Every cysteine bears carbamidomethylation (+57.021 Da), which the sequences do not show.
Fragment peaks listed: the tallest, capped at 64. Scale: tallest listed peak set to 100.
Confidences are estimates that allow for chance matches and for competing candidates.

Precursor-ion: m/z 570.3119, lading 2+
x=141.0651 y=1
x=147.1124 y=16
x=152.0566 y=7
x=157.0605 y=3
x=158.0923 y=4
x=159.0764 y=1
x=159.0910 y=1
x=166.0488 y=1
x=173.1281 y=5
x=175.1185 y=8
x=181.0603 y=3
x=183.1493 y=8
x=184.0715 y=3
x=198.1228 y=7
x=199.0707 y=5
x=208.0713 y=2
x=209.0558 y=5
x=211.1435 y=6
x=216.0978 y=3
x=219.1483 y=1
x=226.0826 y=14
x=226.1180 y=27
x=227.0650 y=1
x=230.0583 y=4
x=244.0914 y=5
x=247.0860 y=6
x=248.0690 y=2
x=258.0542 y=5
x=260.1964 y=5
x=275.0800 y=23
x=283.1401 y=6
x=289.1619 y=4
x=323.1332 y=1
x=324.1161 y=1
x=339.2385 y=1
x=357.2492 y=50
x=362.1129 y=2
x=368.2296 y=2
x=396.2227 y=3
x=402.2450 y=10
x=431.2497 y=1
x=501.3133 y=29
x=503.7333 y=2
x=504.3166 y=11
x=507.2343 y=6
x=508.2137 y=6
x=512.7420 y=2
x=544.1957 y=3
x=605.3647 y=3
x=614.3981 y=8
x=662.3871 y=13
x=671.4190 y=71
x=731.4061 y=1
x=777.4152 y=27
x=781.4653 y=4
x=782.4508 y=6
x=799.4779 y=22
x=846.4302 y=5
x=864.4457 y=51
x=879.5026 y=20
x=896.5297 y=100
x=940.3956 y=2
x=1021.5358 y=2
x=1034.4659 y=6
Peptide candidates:
1) ENPQGIVLNR | high
Mods: none; Monoisotopic mass: 1138.6095 Da; Precursor mass error: -0.2 ppm; Share of listed intensity explained: 54%; Backbone bonds with an ion: 8 of 9; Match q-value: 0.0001; Protein match: Nucleolar protein 6 (nol-6, Q95XY4); Position in protein: 866-875; Protein's organism: Caenorhabditis elegans; Observed mass: 1138.609 Da; Stretches of unproven order: E1-N2
Peak assignments:
ion	m/z
y1-NH3	158.09
y1	175.12
int(PQ-CO)	198.12
a2	216.10
b2-H2O	226.08
int(PQ)	226.12
b2-NH3	227.07
b2	244.09
int(PQG)	283.14
y2	289.16
b3-H2O	323.13
b3-NH3	324.12
int(PQGI)	396.22
y3	402.25
y4	501.31
b5-H2O	508.21
y5	614.40
y6	671.42
y7-NH3	782.45
y7	799.48
y8-NH3	879.50
y8	896.53

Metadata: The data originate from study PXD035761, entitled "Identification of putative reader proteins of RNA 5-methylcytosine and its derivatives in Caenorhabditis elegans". Taxon: Caenorhabditis elegans. Experimental condition: material: whole worm lysate, RNA bait pulldown; time: gravid adult; medium: NGM plates with E. coli HB101. Enzyme: trypsin. Mass spectrometer used: Q Exactive. Charge deconvolution was applied to those fragments whose charge was readable.